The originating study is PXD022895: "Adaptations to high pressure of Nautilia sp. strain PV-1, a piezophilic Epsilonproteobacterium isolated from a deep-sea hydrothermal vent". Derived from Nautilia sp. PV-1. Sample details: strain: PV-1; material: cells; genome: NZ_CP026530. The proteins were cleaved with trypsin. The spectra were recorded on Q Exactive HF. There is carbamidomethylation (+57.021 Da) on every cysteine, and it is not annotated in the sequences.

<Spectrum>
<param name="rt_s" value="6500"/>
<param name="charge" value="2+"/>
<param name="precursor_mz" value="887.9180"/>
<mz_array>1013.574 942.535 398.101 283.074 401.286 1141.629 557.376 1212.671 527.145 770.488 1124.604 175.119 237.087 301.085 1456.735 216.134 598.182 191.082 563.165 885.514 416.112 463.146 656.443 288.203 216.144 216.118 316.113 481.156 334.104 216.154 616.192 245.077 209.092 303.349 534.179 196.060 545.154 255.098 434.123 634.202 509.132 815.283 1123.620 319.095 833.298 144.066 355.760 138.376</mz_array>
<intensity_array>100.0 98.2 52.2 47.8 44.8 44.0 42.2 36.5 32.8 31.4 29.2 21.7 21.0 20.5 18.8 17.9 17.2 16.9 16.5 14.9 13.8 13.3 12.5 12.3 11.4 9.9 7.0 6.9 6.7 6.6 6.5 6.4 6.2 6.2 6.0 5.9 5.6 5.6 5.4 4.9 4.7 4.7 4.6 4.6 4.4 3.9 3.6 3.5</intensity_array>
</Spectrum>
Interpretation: (ac)-EM(ox)DEAQAGDNVGVLLR
Estimated probability: 65%
Assignments: [(144.066, "a(1)"), (175.119, "y(1)"), (245.077, "int(DE)"), (255.098, "b(2)-CH4SO"), (288.203, "y(2)"), (301.085, "b(2)-H2O"), (316.113, "int(DEA)"), (319.095, "b(2)"), (401.286, "y(3)"), (416.112, "b(3)-H2O"), (434.123, "b(3)"), (463.146, "int(M(ox)DEA)"), (545.154, "b(4)-H2O"), (557.376, "y(5)"), (563.165, "b(4)"), (616.192, "b(5)-H2O"), (634.202, "b(5)"), (656.443, "y(6)"), (770.488, "y(7)"), (815.283, "b(7)-H2O"), (833.298, "b(7)"), (885.514, "y(8)"), (942.535, "y(9)"), (1013.574, "y(10)"), (1123.620, "y(11)-H2O"), (1124.604, "y(11)-NH3"), (1141.629, "y(11)"), (1212.671, "y(12)"), (1456.735, "y(14)")]